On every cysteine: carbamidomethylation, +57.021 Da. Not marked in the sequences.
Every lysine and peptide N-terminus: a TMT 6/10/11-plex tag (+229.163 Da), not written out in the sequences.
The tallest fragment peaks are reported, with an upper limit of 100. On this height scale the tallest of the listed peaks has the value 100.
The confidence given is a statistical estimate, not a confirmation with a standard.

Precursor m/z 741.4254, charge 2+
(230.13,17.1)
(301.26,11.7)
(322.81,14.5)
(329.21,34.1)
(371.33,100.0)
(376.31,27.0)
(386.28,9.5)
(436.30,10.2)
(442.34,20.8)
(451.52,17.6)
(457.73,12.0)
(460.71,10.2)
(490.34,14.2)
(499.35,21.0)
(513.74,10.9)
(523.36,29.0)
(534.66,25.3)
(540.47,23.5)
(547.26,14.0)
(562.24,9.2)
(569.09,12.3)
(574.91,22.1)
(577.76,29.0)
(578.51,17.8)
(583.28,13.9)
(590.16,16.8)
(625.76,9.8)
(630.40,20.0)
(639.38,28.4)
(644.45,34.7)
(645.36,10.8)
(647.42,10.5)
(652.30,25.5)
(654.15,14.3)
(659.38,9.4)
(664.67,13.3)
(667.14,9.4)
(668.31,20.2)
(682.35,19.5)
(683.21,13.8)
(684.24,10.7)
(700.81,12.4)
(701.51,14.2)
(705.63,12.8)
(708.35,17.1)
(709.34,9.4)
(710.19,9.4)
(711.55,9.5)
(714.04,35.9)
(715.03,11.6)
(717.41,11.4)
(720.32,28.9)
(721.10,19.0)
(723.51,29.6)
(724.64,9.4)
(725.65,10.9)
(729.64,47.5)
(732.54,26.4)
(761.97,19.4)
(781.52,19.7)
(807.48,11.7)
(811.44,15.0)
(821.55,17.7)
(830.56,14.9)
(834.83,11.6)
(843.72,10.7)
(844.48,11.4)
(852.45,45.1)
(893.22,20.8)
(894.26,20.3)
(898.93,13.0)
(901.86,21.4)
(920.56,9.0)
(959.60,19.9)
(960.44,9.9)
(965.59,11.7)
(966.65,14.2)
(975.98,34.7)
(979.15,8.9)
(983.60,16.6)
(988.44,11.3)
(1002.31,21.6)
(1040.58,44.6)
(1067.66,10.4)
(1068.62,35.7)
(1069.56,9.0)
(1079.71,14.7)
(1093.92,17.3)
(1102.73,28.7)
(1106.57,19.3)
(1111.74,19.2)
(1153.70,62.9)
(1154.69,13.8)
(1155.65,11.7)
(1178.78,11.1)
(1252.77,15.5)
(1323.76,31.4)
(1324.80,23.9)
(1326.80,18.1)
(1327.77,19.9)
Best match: VLGMAEEFK (firm, 99%)
PTMs: only the fixed ones; Molecular formula: C62[13C]8H114N12[15N]2O18S; Precursor error: -0.2 ppm; Intensity explained: 26%; Bond coverage: 8 of 8; Cleavage: one end was not made by the enzyme; Order taken from the database: none
Identified fragments: {"301.26": "a1", "329.21": "b1", "376.31": "y1", "442.34": "b2", "499.35": "b3", "523.36": "y2", "630.40": "b4", "652.30": "y3", "701.51": "b5", "732.54": "parent-H2O^2", "781.52": "y4", "830.56": "b6", "852.45": "y5", "959.60": "b7", "960.44": "b7 M+1", "983.60": "y6", "1040.58": "y7", "1106.57": "b8", "1153.70": "y8", "1154.69": "y8 M+1"}

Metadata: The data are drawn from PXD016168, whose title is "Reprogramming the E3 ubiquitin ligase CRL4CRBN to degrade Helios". The sample was taken from Homo sapiens. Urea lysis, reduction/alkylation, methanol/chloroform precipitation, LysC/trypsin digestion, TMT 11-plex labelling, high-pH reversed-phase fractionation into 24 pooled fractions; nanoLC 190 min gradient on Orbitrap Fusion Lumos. Conditions of this sample: run type: fraction series; strain: Jurkat; material: cells; health: T-cell acute lymphoblastic leukemia cell line; time: 4 hours; tmt channels: vehicle (DMSO) x3, ALV1 1 µM, ALV2 1 µM; fraction: 15. The protease used was trypsin. Measured on Orbitrap Fusion Lumos (CID). MS2 resolution: low (0.5 m/z tolerance).